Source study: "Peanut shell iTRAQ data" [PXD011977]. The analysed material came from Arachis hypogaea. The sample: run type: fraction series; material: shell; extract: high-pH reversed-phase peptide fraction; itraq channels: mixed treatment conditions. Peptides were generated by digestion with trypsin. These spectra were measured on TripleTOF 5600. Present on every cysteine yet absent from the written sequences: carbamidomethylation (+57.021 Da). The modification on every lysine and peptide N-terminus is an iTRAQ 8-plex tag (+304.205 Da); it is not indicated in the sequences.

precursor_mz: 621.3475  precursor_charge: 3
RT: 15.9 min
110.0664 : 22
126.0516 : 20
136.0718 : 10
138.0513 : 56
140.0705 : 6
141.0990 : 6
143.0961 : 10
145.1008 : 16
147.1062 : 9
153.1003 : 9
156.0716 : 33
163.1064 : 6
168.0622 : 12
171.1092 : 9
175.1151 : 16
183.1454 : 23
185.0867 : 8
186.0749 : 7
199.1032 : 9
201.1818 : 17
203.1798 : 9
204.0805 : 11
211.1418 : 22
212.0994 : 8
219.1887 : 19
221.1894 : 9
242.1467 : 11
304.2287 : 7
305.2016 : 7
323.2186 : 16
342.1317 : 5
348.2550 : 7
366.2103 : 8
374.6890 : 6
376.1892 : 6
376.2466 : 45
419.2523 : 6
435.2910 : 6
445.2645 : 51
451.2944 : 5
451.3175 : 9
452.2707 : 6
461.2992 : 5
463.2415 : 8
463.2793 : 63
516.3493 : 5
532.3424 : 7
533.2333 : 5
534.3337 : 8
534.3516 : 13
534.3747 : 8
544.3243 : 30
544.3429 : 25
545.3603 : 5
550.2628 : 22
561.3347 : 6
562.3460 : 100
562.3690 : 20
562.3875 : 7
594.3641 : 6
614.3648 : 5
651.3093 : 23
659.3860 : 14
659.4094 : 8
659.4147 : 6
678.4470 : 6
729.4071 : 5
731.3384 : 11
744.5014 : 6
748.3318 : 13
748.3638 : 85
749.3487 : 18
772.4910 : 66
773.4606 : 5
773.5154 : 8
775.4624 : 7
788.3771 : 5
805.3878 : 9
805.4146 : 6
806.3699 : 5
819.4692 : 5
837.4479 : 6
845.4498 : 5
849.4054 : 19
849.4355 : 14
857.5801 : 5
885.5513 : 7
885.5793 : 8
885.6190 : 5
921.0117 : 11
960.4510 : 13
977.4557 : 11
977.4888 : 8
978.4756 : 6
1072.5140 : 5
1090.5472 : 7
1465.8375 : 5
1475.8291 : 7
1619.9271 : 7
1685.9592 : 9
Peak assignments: 376.1892 = y3, 550.2628 = y5, 651.3093 = y6, 748.3638 = y7, 374.6890 = y7++, 849.4054 = y8, 977.4557 = y9, 1090.5472 = y10, 376.2466 = b1, 463.2793 = b2, 562.3460 = b3, 659.4094 = b4, 772.4910 = b5, 885.5793 = b6, 533.2333 = y5-NH3, 731.3384 = y7-NH3, 960.4510 = y9-NH3, 445.2645 = b2-H2O, 544.3429 = b3-H2O, 348.2550 = a1, 435.2910 = a2, 534.3516 = a3, 857.5801 = a6
Sequence: ASVPLIQTPTSSSNR
P(correct): 99%
Competing matches: nothing close
Elemental formula: C72[13C]7H136N23[15N]O27
Explained intensity: 43%
Bond coverage: 11 of 14
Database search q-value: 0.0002
Protein: mannosyl-glycoprotein endo-beta-N-acetylglucosaminidase (Ahy_B07g088062, A0A444YDK8)
Position in protein: 531-545
Organism: Arachis hypogaea
Neutral mass: 1861.021 Da
Residues whose order the peaks leave open: S13-R15